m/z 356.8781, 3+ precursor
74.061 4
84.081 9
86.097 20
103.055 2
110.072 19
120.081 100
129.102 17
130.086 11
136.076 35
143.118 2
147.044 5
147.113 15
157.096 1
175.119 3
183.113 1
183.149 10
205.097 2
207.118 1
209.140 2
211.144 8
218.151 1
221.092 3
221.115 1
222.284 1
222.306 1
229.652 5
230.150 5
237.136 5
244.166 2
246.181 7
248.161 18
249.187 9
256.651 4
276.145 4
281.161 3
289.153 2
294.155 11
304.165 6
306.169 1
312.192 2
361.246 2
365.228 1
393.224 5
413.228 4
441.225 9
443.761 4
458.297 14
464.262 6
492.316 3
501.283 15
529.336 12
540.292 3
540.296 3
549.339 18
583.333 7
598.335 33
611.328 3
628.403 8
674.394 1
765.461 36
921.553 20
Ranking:
  FGVHVAPITK (0.99)
Chemical formula: C51H81N13O12
Calculated monoisotopic mass: 1067.6128 Da
Error: -0.3 ppm
Share of listed intensity explained: 70%
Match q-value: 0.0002
Annotation:
* 74.061 = y1^2
* 84.081 = K-NH3 immonium
* 86.097 = L/I immonium
* 110.072 = H immonium
* 120.081 = F immonium
* 129.102 = y1-H2O
* 130.086 = y1-NH3
* 147.113 = y1
* 157.096 = int. GV
* 183.149 = int. PI-CO
* 205.097 = b2
* 209.140 = int. VH-CO
* 211.144 = int. PI
* 221.115 = b4^2
* 229.652 = y4^2
* 230.150 = y2-H2O
* 237.136 = int. VH
* 248.161 = y2
* 294.155 = int. GVH
* 304.165 = b3
* 306.169 = b6^2
* 312.192 = int. PIT
* 361.246 = y3
* 393.224 = int. GVHV
* 413.228 = a4
* 441.225 = b4
* 458.297 = y4
* 529.336 = y5
* 540.292 = b5
* 583.333 = a6
* 611.328 = b6
* 628.403 = y6
* 765.461 = y7
* 921.553 = y9

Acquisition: The origin of the sample is Arabidopsis thaliana. Sample conditions: strain: Col-0; material: root; treatment: biotin 150 µM, 1 h; extract: streptavidin pull-down of biotinylated proteins. Protease: trypsin. Note that the instrument was Q Exactive HF. The peak lists were processed by MaxQuant, which moves fragments of known charge to their 1+ m/z.